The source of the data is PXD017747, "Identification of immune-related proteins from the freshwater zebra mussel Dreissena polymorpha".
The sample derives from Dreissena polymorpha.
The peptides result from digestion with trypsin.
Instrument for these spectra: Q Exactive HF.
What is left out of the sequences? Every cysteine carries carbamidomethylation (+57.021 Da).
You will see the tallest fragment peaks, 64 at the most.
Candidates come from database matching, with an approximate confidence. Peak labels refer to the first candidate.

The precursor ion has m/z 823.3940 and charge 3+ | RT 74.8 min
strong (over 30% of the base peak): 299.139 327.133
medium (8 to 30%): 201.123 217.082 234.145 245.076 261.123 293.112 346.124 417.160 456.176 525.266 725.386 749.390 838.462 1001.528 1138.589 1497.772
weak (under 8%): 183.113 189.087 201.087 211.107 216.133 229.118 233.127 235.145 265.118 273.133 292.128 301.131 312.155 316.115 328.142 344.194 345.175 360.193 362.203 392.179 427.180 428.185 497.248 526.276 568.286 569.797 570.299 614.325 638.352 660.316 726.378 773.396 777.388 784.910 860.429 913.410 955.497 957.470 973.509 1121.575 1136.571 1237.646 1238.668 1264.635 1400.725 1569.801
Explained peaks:
ion	m/z
internal VT-H2O	183.113
internal TD-CO	189.087
internal EA	201.087
internal VT	201.123
internal EV-H2O	211.107
y2-H2O+	216.133
internal TD	217.082
internal EV	229.118
internal PY-CO	233.127
y2+	234.145
internal DE	245.076
internal PY	261.123
internal YE-CO	265.118
internal HY-CO	273.133
internal YQ	292.128
internal YE	293.112
a2+	299.139
internal HY	301.131
internal DEA	316.115
b2+	327.133
y3-H2O+	344.194
y3-NH3+	345.175
internal TDE	346.124
internal PYV	360.193
y3+	362.203
internal YEV	392.179
internal TDEA	417.160
a3+	428.185
b3+	456.176
internal PYVH	497.248
y4+	525.266
y9++	569.797
y9++ isotope	570.299
y5+	638.352
internal PYVHY	660.316
y6+	725.386
y12++	749.390
internal PYVHYL	773.396
y13++	784.910
y7+	838.462
y16++	957.470
y8+	1001.528
y9+	1138.589
y10+	1237.646
y11+	1400.725
y12+	1497.772
Proposed sequence: YYEVTDEAPYVHYLSLYQSK
Certainty: 0.99
Calculated mass: 2467.1584 Da; Intensity explained: 88%; Backbone bonds with an ion: 15 of 19; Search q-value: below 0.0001; From protein: Coronin (DPMN_178952, A0A9D4EDQ1); Protein positions: 291-310; Species: Dreissena polymorpha; Measured neutral mass: 2467.160 Da; Order not fixed by the main ion series: T5-E7, S19-K20